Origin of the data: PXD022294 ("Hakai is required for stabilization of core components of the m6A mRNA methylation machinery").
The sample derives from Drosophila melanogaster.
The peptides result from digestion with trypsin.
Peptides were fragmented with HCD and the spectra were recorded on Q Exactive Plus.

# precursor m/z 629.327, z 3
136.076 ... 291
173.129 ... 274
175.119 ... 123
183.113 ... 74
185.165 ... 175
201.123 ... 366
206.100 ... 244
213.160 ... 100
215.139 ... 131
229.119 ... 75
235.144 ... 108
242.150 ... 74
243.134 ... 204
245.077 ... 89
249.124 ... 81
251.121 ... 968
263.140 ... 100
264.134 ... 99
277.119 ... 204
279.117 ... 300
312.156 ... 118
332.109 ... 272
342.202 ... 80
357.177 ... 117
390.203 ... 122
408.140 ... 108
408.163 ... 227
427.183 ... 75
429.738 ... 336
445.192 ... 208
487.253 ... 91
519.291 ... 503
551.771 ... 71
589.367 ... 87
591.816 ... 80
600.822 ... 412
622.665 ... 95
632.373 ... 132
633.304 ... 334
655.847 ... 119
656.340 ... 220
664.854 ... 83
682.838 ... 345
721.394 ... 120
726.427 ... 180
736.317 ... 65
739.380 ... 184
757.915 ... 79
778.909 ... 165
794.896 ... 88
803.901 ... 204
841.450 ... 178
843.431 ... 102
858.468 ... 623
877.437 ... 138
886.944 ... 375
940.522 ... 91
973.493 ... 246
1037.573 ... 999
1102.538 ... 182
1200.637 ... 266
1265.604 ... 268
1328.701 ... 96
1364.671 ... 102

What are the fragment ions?
175.119: y1, 589.367: y5, 726.427: y6, 841.450: y7, 940.522: y8, 1037.573: y9, 519.291: y9^2, 1200.637: y10, 600.822: y10^2, 1328.701: y11, 664.854: y11^2, 721.394: y12^2, 778.909: y13^2, 843.431: y14^2, 886.944: y15^2, 201.123: b2, 445.192: b4, 591.816: y10-H2O^2, 655.847: y11-H2O^2, 656.340: y11-NH3^2, 183.113: b2-H2O, 312.156: b3-H2O, 427.183: b4-H2O, 173.129: a2, 229.119: internal DI, 242.150: internal IQ, 245.077: internal ED, 332.109: internal SED, 357.177: internal DIQ, 136.076: imm(Y)

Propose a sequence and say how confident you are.
ISEDIQYPVDHTSIIR
Match probability: 0.99
Probably co-isolated: MFEIVYEDPETQQKK [z=3] - 279.117: b2, 632.373: y5, 858.468: y7, 973.493: y8, 1102.538: y9, 1265.604: y10, 1364.671: y11